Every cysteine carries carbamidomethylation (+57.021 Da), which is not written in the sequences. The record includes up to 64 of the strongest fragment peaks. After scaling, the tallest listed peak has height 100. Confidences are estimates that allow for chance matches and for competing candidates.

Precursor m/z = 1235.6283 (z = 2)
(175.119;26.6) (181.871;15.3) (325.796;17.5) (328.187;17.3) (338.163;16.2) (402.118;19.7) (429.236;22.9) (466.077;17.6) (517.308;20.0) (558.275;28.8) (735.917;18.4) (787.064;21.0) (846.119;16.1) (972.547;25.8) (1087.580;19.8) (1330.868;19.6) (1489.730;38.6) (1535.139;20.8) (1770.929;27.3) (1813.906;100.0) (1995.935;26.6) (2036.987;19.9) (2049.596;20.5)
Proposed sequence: ETVVEVPNISWEDIGGLDDVKR
Certainty: very likely
Other candidates: none
Chemical formula: C108H172N28O38 | Theoretical neutral mass: 2469.2387 Da | Error: +1.3 ppm | Cleavages seen: 8 of 21 | Protein: Transitional endoplasmic reticulum ATPase (vcp, A0A8C4HW56) | Location: 479-500
Peak annotations:
175.119	y1
517.308	y4
972.547	y9
1087.580	y10
1489.730	y13
1813.906	y16
429.236	b4
558.275	b5
328.187	VVE internal

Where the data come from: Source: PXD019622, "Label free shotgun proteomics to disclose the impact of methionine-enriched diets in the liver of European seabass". This one is from Dicentrarchus labrax. The sample: material: liver; time: 85 days of feeding. Proteins were proteolysed with trypsin. Acquisition instrument: Q Exactive.